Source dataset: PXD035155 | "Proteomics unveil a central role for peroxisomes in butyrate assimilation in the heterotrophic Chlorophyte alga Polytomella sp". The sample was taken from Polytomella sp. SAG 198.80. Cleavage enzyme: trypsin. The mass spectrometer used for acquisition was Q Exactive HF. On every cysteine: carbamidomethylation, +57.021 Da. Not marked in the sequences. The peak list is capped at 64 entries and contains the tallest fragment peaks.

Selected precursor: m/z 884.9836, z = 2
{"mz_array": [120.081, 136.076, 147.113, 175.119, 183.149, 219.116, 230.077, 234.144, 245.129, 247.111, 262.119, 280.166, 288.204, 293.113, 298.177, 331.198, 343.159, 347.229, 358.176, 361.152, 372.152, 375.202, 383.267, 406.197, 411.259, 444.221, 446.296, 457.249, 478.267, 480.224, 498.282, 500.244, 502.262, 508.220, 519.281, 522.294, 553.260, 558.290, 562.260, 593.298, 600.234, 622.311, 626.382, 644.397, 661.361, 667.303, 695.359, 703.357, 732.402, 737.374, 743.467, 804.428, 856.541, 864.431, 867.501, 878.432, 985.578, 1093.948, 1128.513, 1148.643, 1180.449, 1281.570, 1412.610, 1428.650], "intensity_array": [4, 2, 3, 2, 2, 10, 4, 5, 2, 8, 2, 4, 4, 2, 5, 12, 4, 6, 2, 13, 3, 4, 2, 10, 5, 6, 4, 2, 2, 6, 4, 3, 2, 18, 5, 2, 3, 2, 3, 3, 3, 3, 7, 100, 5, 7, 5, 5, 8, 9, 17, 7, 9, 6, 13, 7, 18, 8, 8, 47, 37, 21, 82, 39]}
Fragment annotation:
* 147.113 = y1
* 234.144 = y2
* 347.229 = y3
* 446.296 = y4
* 644.397 = y6
* 743.467 = y7
* 856.541 = y8
* 985.578 = y9
* 1148.643 = y10
* 247.111 = b2
* 361.152 = b3
* 508.220 = b4
* 626.382 = y6-H2O
* 444.221 = b4-CH4SO
* 219.116 = a2
* 480.224 = a4
* 262.119 = int. NF
* 280.166 = int. VPT-H2O
* 293.113 = int. YE
* 298.177 = int. VPT
* 375.202 = int. NFL
* 406.197 = int. LYE
* 411.259 = int. IVPT
* 519.281 = int. LYEI
* 120.081 = Imm-F
* 136.076 = Imm-Y
Candidate: M[Oxidation]VNFLYEIVPTVLSK 99%
Elemental formula: C83H133N17O23S; Theoretical neutral mass: 1767.9481 Da; Error: +2.6 ppm; Intensity explained: 49%; Cleavages seen: 12 of 14; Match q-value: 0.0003; Protein match: Citrate synthase (PPAR00522_LOCUS15355, A0A6U0X887); Neutral mass: 1767.953 Da; Order taken from the database: M1-V2, P10-T11